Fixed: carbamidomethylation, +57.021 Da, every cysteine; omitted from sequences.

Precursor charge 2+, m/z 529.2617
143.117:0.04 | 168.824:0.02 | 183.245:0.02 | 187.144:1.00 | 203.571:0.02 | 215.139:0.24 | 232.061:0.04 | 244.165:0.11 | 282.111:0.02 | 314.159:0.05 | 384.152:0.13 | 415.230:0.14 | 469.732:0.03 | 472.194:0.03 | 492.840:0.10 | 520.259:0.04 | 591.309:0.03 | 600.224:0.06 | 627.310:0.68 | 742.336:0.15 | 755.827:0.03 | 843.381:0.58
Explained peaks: y2+ at 244.165; y4+ at 415.230; y6+ at 627.310; y6++ at 314.159; y7+ at 742.336; y8+ at 843.381; b2+ at 215.139; y9-H2O++ at 469.732; a2+ at 187.144; parent-H2O++ at 520.259; PDGN internal at 384.152
Call: TLTDPDGNPK
Chance of being right: 99%
Matched intensity: 89%
Bonds covered: 5 of 9
Protein match: SEC14-like protein 3 (SEC14L3, Q9UDX4)
Residues: 244-253
Taxon: Homo sapiens
Neutral mass: 1056.509 Da
Stretches of unproven order: T1-L2, P5-D6, G7-N8, P9-K10

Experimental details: Taxon: Homo sapiens. Fragmentation method: HCD.